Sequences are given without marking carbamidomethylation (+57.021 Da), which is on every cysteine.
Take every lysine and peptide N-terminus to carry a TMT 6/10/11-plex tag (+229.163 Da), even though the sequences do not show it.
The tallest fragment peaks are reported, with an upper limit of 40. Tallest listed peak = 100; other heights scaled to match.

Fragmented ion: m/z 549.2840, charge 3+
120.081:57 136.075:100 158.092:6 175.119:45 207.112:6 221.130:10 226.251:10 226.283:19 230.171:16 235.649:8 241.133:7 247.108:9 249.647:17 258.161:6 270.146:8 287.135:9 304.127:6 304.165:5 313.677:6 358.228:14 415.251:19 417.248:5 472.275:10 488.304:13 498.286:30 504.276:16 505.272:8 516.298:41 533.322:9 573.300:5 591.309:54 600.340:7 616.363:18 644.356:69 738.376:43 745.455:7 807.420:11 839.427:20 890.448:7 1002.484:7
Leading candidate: QGTQYTFSSIER (confidence 99%)
Modified residues: only the fixed ones | Formula: C69[13C]4H113N18[15N]O24 | Precursor error: -0.5 ppm | Share of listed intensity explained: 80% | Bond coverage: 11 of 11 | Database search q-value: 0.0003 | Organism: Homo sapiens | Neutral mass: 1644.830 Da | Order not fixed by the main ion series: none
Peak identities: imm(Y) = 136.075, b4 = 644.356, imm(F) = 120.081, y5 = 591.309, y1 = 175.119, y6 = 738.376, b3 = 516.298, b3-H2O = 498.286, y7 = 839.427, b2 = 415.251, a4 = 616.363, y4 = 504.276, intact tag = 230.171, b1 = 358.228, a3 = 488.304, b5 = 807.420, y2-NH3 = 287.135, y8 = 1002.484, b6-H2O = 890.448, y1-NH3 = 158.092, y3 = 417.248, y2 = 304.165, y5-H2O = 573.300

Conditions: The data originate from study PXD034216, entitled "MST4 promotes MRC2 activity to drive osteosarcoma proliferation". Material from Homo sapiens was analysed. Recorded for this sample: strain: SaOS-2; material: osteosarcoma cells; tmt mix: MST4 overexpression and empty vector control, three replicates each. Digestion was done with trypsin. The mass spectrometer used was Orbitrap Fusion, with HCD as the fragmentation method.